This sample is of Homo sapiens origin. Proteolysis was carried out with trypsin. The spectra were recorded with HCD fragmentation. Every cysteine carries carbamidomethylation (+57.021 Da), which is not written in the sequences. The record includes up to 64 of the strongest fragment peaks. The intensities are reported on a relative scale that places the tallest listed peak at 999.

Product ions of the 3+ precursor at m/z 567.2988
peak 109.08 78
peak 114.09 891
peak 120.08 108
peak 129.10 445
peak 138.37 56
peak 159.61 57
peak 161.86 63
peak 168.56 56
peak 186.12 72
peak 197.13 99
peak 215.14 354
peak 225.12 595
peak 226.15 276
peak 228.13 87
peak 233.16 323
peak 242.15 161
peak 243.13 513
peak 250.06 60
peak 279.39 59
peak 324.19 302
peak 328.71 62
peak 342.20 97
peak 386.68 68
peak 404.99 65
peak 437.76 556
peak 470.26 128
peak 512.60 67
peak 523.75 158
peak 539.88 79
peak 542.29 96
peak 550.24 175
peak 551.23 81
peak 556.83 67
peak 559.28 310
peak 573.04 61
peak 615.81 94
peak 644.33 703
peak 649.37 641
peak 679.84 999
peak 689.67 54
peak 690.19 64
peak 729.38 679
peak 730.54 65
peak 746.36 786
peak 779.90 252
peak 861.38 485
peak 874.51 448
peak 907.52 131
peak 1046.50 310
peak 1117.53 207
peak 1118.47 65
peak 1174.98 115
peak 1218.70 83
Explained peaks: 550.24 is y4, 746.36 is y6 +PV, 861.38 is y7 +D, 1046.50 is y9 +GK, 523.75 is y9^2+, 1117.53 is y10 +A, 559.28 is y10^2+, 615.81 is y11^2+ +L, 644.33 is y12^2+ +G, 679.84 is y13^2+ +A, 729.38 is y14^2+ +V, 779.90 is y15^2+ +T, 243.13 is b2 +[Acetyl]-VT, 342.20 is b3 +V, 470.26 is b5 +AG, 225.12 is b2-H2O, 324.19 is b3-H2O, 114.09 is a1, 215.14 is a2, 186.12 is int. GK, 197.13 is int. PV, 228.13 is int. VQ, 242.15 is int. AGL
Best match: [Acetyl]-VTVAGLAGKDPVQCSR
Confidence: 99%
Competing matches: n/a
Intensity explained: 66%
Source protein: Parkinson disease protein 7 (PARK7, Q99497)
Residues: 33-48
Precursor neutral mass: 1698.875 Da
Residues whose order the peaks leave open: G8-K9, P11-V12, Q13-R16